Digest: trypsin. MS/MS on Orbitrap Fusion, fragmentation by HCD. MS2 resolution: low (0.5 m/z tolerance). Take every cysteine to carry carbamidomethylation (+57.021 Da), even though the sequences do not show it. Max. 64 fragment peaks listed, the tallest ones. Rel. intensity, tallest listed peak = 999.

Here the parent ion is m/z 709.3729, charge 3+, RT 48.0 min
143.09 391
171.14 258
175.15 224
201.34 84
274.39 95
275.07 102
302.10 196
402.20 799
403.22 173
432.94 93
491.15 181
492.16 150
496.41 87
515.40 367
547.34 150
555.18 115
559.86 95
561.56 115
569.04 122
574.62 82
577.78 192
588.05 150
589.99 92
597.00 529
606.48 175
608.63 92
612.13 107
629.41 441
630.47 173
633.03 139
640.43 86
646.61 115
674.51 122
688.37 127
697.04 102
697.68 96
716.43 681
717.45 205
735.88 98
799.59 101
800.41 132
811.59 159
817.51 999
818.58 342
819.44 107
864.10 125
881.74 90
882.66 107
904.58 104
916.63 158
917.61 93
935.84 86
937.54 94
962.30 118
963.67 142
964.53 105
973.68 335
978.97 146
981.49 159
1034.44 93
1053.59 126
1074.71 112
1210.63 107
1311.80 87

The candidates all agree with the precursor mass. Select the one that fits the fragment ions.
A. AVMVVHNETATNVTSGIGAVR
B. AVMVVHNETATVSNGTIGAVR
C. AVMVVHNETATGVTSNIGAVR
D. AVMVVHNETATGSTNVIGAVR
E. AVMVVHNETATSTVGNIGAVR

Choice C (AVMVVHNETATGVTSNIGAVR).

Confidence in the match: 99%
Fragment matches: y8 at 817.51 | y4 at 402.20 | y7 at 716.43 | b12-H2O^2 at 597.00 | y6 at 629.41 | a2 at 143.09 | y5 at 515.40 | y8 isotope at 818.58 | y10 at 973.68 | b2 at 171.14 | y1 at 175.15 | y7 isotope at 717.45 | b3 at 302.10 | b11^2 at 577.78 | y4 isotope at 403.22 | y6 isotope at 630.47 | b9 at 981.49 | y9 at 916.63 | y8-NH3 at 800.41 | y14^2 at 688.37 | y11 at 1074.71 | b12 at 1210.63 | b18-H2O^2 at 882.66 | b14-H2O^2 at 697.04 | y9 isotope at 917.61